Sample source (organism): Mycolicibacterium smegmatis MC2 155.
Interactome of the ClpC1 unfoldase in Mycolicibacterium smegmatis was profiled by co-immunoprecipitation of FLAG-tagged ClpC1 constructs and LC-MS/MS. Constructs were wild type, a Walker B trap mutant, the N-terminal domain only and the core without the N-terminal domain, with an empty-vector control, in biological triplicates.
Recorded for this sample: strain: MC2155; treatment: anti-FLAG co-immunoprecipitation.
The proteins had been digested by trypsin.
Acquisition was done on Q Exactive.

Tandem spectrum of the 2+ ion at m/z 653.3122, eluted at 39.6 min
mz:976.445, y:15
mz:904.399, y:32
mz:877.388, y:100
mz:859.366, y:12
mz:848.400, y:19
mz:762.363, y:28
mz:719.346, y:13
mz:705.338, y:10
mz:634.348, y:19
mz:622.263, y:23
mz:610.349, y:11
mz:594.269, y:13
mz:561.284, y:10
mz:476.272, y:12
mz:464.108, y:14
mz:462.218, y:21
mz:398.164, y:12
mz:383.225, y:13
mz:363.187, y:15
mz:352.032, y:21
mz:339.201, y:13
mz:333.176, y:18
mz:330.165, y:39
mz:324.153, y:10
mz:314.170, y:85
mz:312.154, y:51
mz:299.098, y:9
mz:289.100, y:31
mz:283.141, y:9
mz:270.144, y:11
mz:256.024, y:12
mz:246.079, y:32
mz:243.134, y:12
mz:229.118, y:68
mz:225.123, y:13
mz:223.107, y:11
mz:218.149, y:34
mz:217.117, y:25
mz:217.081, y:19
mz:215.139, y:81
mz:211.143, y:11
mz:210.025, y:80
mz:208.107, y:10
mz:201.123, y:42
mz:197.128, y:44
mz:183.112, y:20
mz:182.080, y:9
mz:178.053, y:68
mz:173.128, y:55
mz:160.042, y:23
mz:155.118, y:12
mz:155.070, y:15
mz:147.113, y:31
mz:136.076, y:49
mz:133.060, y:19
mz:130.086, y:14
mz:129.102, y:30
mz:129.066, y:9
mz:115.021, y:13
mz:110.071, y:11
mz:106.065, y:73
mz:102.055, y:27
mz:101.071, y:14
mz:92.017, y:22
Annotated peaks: 102.055 is immonium E | 129.102 is y1-H2O | 130.086 is y1-NH3 | 147.113 is y1 | 201.123 is a2 | 218.149 is y2 | 229.118 is b2 | 312.154 is b3-H2O | 330.165 is b3 | 333.176 is y3 | 462.218 is y4 | 561.284 is y5 | 705.338 is y7 | 762.363 is y8 | 877.388 is y9
Candidate: LDTVN(+0.98)GGSVEDAK, very strong
Theoretical neutral mass: 1304.6096 Da
Error: +0.2 ppm
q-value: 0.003
Protein: Transcription termination factor Rho (rho, I7G6F1)
Protein positions: 377-389
Taxon: Mycolicibacterium smegmatis
Residues whose order the peaks leave open: L1-D2, G7-S8